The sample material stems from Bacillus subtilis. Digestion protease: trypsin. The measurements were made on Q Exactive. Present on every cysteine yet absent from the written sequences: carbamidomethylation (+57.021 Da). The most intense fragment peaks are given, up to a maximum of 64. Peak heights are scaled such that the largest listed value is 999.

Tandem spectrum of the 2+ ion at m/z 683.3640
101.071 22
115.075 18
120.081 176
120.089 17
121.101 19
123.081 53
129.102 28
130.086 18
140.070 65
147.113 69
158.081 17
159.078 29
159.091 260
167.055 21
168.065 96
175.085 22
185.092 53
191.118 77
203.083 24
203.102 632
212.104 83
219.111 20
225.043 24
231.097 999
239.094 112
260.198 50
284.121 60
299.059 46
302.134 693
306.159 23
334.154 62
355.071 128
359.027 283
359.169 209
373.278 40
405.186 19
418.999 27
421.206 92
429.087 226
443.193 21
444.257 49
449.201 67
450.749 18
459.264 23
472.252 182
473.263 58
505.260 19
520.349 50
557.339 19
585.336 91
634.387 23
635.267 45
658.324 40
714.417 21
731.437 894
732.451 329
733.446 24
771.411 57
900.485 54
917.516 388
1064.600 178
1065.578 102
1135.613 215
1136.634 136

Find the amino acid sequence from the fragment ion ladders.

Precursor m/z = 683.3640, charge = 2+, neutral mass = 1364.713 Da.

y ions, from the C-terminus, starting at water plus a proton (19.018):
y1 147.113: +128.095 = K
y2 260.198: +113.085 = L/I
y3 373.278: +113.080 = L/I
y4 520.349: +147.071 = F
y5 634.387: +114.038 = N
y6 731.437: +97.050 = P
y7 917.516: +186.079 = W
y8 1064.600: +147.084 = F
Final y -> MH+: 301.12 = possibly D + W (order not shown)

With a proton (1.007) as the starting point, the b ladder from the N-terminus reads:
b2 231.097: +230.090 = possibly E + T, or M + V (order not shown)
b3 302.134: +71.037 = A
b4 449.201: +147.067 = F

So far the sequence reads <230.090>AFWPNFLLK, with masses in place of the unread parts. Leu and Ile weigh the same, so both are written L.

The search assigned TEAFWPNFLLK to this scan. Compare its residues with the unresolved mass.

TE weighs 230.090, for the gap of 230.090.
Its calculated mass is 1364.713 Da, and the precursor gives 1364.713.

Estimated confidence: secure
Interpreted peaks:
m/z 120.081: immonium F
m/z 129.102: y1-H2O
m/z 130.086: y1-NH3
m/z 147.113: y1
m/z 159.091: immonium W
m/z 191.118: int AF-CO
m/z 203.102: a2
m/z 212.104: int PN
m/z 219.111: int AF
m/z 231.097: b2
m/z 260.198: y2
m/z 284.121: b3-H2O
m/z 302.134: b3
m/z 306.159: int FW-CO
m/z 334.154: int FW
m/z 359.169: int PNF
m/z 373.278: y3
m/z 421.206: a4
m/z 449.201: b4
m/z 450.749: y7-NH3^2
m/z 459.264: y7^2
m/z 472.252: int PNFL
m/z 520.349: y4
m/z 585.336: int PNFLL
m/z 634.387: y5
m/z 714.417: y6-NH3
m/z 731.437: y6
m/z 900.485: y7-NH3
m/z 917.516: y7
m/z 1064.600: y8
m/z 1135.613: y9